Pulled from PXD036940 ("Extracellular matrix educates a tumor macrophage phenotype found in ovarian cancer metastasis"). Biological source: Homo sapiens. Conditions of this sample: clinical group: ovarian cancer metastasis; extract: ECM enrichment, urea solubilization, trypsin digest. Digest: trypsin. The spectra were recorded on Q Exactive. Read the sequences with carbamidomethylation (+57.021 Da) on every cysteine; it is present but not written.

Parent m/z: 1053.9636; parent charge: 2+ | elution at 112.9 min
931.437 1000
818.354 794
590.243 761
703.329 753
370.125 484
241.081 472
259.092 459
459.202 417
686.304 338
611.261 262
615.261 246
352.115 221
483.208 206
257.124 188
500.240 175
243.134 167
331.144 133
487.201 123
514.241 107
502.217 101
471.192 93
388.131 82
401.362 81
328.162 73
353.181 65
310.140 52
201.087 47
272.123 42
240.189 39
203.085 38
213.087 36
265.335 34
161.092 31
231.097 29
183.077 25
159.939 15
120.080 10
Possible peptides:
* MAQQMLDLEEQLEEEEAA	highly likely
Molecular formula: C86H139N21O36S2
Theoretical neutral mass: 2105.9133 Da
Intensity explained: 72%
Cleavages seen: 8 of 17
Taxon: Homo sapiens
Termini: one end was not made by the enzyme
Residues the ladder does not order: M1-A2, E9-E16
Fragment annotation:
y2 161.092
b2 203.085
b3 331.144
b4 459.202
b5 590.243
b6 703.329
b7 818.354
b8 931.437
y3-H2O 272.123
b6-NH3 686.304
int. EA-H2O 183.077
int. EA 201.087
int. EE-CO 231.097
int. EE-H2O 241.081
int. LE 243.134
int. QQ 257.124
int. EE 259.092
int. AQQ 328.162
int. DLEE 487.201